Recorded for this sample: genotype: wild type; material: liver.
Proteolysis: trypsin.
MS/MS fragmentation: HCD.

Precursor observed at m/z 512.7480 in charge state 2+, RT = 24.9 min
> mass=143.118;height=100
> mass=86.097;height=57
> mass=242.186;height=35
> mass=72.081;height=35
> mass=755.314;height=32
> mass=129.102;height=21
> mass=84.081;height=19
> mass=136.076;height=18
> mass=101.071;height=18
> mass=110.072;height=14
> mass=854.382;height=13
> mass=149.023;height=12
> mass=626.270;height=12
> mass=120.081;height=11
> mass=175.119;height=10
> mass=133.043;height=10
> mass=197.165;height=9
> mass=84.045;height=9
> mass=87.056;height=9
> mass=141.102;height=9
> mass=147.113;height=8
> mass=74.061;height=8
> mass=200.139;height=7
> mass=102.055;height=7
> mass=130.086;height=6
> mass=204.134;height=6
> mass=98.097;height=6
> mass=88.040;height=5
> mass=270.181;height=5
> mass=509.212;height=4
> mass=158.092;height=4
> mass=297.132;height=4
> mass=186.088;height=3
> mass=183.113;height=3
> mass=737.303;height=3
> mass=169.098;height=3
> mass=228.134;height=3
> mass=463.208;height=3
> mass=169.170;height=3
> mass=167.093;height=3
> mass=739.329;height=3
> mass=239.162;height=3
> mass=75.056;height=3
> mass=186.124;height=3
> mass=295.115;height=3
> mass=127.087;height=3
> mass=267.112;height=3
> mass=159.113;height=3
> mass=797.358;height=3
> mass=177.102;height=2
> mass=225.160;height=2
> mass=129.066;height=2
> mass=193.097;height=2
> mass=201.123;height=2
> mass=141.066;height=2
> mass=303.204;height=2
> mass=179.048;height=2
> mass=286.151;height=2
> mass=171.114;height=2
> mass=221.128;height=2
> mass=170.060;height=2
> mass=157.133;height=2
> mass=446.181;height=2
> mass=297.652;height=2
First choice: (cam)-LVEYC(cam)QR
Posterior probability: 0.90
Mods: carbamidomethylation on the N-terminus and carbamidomethylation on C5; Monoisotopic mass: 1023.4808 Da; Intensity explained: 62%; Bond coverage: 5 of 6; Observed mass: 1023.481 Da; Order not shown by the fragments: C5-Q6
Fragment assignments: immonium V 72.081 | immonium E-H2O 84.045 | immonium L/I 86.097 | immonium Q 101.071 | immonium E 102.055 | immonium C(cam) 133.043 | immonium Y 136.076 | a1 143.118 | y1-NH3 158.092 | b1 171.114 | y1 175.119 | a2 242.186 | b2 270.181 | y2-NH3 286.151 | y3-NH3 446.181 | y3 463.208 | y4 626.270 | y5-H2O 737.303 | y5 755.314 | y6 854.382